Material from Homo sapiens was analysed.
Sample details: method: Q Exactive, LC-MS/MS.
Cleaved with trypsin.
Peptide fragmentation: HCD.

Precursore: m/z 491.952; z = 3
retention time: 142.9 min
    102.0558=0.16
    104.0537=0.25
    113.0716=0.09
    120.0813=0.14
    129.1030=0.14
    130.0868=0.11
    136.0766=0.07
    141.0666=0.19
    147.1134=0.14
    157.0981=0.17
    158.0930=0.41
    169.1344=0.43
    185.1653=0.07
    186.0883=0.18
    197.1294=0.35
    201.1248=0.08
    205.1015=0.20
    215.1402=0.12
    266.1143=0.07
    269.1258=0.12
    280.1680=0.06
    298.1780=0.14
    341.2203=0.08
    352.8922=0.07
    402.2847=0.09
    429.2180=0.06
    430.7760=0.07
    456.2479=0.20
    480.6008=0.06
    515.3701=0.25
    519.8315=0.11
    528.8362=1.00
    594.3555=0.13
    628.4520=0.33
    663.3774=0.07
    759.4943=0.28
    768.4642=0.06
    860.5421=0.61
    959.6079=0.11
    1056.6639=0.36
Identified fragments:
147.1134 → y1
402.2847 → y3
515.3701 → y4
628.4520 → y5
759.4943 → y6
860.5421 → y7
430.7760 → y7^2+
959.6079 → y8
1056.6639 → y9
528.8362 → y9^2+
594.3555 → y10^2+
186.0883 → b2
129.1030 → y1-18
130.0868 → y1-17
519.8315 → y9-18^2+
269.1258 → b3-18
158.0930 → a2
169.1344 → internal-PV-28
197.1294 → internal-PV
201.1248 → internal-VT
280.1680 → internal-PVT-18
298.1780 → internal-PVT
429.2180 → internal-TMPV
104.0537 → immonium M
Peptide matches: {"NATMPVTMLIRVK": "almost certain"}
PTMs: none
Theoretical neutral mass: 1472.8207 Da
Intensity explained: 76%
Protein match: Nuclear pore complex protein Nup50 (NUP50, Q9UKX7)
Residues whose order the peaks leave open: N1-A2, R11-V12